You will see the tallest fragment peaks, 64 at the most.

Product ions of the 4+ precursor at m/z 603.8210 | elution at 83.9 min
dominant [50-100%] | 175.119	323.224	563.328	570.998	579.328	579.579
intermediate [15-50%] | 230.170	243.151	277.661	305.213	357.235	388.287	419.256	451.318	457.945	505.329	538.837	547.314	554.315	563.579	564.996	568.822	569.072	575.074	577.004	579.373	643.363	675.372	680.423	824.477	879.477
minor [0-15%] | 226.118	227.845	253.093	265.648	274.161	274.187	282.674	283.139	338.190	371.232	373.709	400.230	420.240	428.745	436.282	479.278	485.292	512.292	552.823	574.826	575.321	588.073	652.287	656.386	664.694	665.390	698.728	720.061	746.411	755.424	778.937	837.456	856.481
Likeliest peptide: [TMTpro]-LSVHDM[Oxidation]K[TMTpro]PLDS[Phospho]PGRR [99%]
Formula: C88[13C]14H173N26[15N]4O32PS; Error: -3.8 ppm; Protein match: Thyroid receptor-interacting protein 11 (TRIP11, Q15643); Protein positions: 1881-1895; Precursor neutral mass: 2411.255 Da; Residues the ladder does not order: L1-S2, V3-H4, M6-K7, P8-D10, P12-R14
Peaks accounted for: 175.12 [y1]; 485.29 [y4]; 243.15 [y4²⁺]; 652.29 [y5]; 505.33 [b2]; 371.23 [b4²⁺]; 856.48 [b5]; 428.75 [b5²⁺]; 479.28 [b7³⁺]; 554.32 [y5-H3PO4]; 277.66 [y5-H3PO4²⁺]; 879.48 [y8-H3PO4]; 579.33 [parent-H3PO4⁴⁺]; 305.21 [whole tag]; 579.58 [parent-H3PO4⁴⁺ M+1]

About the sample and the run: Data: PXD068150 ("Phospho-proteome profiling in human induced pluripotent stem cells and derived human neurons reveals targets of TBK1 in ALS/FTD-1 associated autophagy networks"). Sample organism: Homo sapiens. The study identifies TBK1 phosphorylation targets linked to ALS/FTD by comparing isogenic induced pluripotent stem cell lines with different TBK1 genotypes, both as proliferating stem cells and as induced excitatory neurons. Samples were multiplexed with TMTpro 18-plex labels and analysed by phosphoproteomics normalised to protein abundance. Conditions of this sample: method: TMTpro 18-plex, Orbitrap HCD MS2. The digesting enzyme was trypsin. The method of fragmentation was HCD.